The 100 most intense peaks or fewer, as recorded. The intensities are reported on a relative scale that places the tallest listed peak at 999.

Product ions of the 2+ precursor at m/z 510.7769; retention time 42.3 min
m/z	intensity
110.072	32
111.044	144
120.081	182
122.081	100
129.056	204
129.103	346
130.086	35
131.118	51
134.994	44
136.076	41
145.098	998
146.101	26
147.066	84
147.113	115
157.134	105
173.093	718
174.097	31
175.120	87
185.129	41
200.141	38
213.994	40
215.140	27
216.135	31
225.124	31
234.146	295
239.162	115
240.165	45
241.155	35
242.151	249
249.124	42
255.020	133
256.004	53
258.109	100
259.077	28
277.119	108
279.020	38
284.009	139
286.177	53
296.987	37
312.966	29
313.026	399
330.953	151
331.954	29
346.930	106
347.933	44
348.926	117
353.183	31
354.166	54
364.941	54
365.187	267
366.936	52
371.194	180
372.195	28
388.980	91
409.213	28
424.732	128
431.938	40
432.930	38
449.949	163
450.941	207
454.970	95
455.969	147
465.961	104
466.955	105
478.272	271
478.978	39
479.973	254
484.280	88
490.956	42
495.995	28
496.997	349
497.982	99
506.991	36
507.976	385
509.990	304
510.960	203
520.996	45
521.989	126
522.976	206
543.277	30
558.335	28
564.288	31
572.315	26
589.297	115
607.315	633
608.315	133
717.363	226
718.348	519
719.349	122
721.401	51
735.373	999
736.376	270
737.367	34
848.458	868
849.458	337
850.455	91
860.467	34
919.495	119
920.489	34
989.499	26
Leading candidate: TAIQELMSK 0.99
PTMs: none
Mass error: +7.0 ppm
Share of listed intensity explained: 57%
Backbone bonds with an ion: 8 of 8
Precursor neutral mass: 1019.539 Da
Annotation: 735.373 [y6], 145.098 [a2], 848.458 [y7], 173.093 [b2], 607.315 [y5], 718.348 [y6-NH3], 129.103 [y1-H2O], 849.458 [y7 iso1], 234.146 [y2], 478.272 [y4], 736.376 [y6 iso1], 365.187 [y3], 242.151 [int IQ], 717.363 [y6-H2O], 371.194 [int IQE], 608.315 [y5 iso1], 424.732 [y7++], 719.349 [y6-NH3 iso1], 919.495 [y8], 147.113 [y1], 157.134 [int AI-CO], 258.109 [int QE], 850.455 [y7 iso2], 484.280 [int IQEL], 286.177 [b3], 185.129 [int AI], 130.086 [y1-NH3], 174.097 [b2 iso1], 216.135 [y2-H2O], 353.183 [int IQE-H2O], 543.277 [b5], 372.195 [int IQE iso1], 146.101 [a2 iso1]

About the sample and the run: The sample material stems from Homo sapiens. MS/MS fragmentation: HCD.